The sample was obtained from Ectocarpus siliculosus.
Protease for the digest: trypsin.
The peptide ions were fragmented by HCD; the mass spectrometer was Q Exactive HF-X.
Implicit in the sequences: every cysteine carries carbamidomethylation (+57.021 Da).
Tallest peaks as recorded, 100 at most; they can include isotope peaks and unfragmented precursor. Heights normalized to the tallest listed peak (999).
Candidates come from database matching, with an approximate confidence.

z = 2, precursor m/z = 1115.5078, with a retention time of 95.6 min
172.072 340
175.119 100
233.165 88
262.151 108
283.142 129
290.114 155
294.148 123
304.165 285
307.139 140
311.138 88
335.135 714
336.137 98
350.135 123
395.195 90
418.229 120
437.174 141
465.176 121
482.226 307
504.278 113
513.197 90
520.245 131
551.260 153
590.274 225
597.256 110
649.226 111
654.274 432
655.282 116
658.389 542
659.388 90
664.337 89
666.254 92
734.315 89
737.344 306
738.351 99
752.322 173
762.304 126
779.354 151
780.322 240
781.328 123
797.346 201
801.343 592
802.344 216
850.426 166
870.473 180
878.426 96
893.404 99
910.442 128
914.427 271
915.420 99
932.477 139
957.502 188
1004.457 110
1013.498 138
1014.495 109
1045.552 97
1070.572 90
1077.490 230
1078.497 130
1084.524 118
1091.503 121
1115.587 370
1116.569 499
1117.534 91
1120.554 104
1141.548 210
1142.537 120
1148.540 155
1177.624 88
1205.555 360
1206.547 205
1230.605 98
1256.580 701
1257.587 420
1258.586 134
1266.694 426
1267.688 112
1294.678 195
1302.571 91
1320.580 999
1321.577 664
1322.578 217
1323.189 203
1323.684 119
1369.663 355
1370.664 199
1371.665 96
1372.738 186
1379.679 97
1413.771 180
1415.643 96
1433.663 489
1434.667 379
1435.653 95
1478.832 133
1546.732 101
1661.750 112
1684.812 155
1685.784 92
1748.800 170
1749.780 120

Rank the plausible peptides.
1. GNYFSDLLN(deam)GAYIFGDSTM(ox)K, 0.99

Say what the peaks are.
172.072 is b2+, 294.148 is y2+, 307.139 is a3+, 335.135 is b3+, 336.137 is b3+ isotope, 350.135 is FSD internal, 395.195 is y3+, 418.229 is y4-CH4SO+, 465.176 is b4-NH3+, 482.226 is y4+, 513.197 is YFSD internal, 590.274 is y6-CH4SO+, 597.256 is y5+, 654.274 is y6+, 655.282 is y6+ isotope, 666.254 is b6-H2O+, 737.344 is y7-CH4SO+, 738.351 is y7-CH4SO+ isotope, 780.322 is b7-NH3+, 781.328 is b7-NH3+ isotope, 797.346 is b7+, 801.343 is y7+, 802.344 is y7+ isotope, 850.426 is y8-CH4SO+, 893.404 is b8-NH3+, 910.442 is b8+, 914.427 is y8+, 1013.498 is y9-CH4SO+, 1014.495 is y9-CH4SO+ isotope, 1077.490 is y9+, 1078.497 is y9+ isotope, 1084.524 is y10-CH4SO+, 1141.548 is y11-CH4SO+, 1148.540 is y10+, 1205.555 is y11+, 1256.580 is y12-CH4SO+, 1257.587 is y12-CH4SO+ isotope, 1258.586 is y12-CH4SO+ 2nd isotope, 1302.571 is y12-H2O+, 1320.580 is y12+, 1321.577 is y12+ isotope, 1322.578 is y12+ 2nd isotope, 1369.663 is y13-CH4SO+, 1370.664 is y13-CH4SO+ isotope, 1371.665 is y13-CH4SO+ 2nd isotope, 1415.643 is y13-H2O+, 1433.663 is y13+, 1434.667 is y13+ isotope, 1546.732 is y14+, 1684.812 is y16-CH4SO+, 1748.800 is b16+